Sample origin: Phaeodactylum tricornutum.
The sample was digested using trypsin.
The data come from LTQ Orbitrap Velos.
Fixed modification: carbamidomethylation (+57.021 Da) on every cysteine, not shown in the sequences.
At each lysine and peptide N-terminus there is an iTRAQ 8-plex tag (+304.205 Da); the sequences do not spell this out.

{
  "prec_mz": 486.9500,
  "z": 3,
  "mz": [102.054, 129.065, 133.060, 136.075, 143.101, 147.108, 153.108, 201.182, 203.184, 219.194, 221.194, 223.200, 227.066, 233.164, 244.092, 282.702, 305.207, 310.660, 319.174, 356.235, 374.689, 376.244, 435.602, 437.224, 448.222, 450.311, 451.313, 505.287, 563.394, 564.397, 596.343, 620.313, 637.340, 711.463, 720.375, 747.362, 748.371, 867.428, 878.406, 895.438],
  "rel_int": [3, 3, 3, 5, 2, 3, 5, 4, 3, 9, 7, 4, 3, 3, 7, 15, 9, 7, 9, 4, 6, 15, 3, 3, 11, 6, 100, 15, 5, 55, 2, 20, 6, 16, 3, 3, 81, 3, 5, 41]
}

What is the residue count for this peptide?
Peptide length = 7 residues.

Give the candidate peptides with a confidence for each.
#1 AEDQFLK, 99%

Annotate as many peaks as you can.
  102.054 imm E
  244.092 int. DQ
  282.702 y2++
  305.207 tag ion
  356.235 y3++
  376.244 b1
  451.313 y1
  505.287 b2
  564.397 y2
  620.313 b3
  711.463 y3
  720.375 a4
  748.371 b4
  878.406 b5-NH3
  895.438 b5

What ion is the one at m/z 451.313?
For m/z 451.313, the assignment is y1: the last residue (K), charge 1+.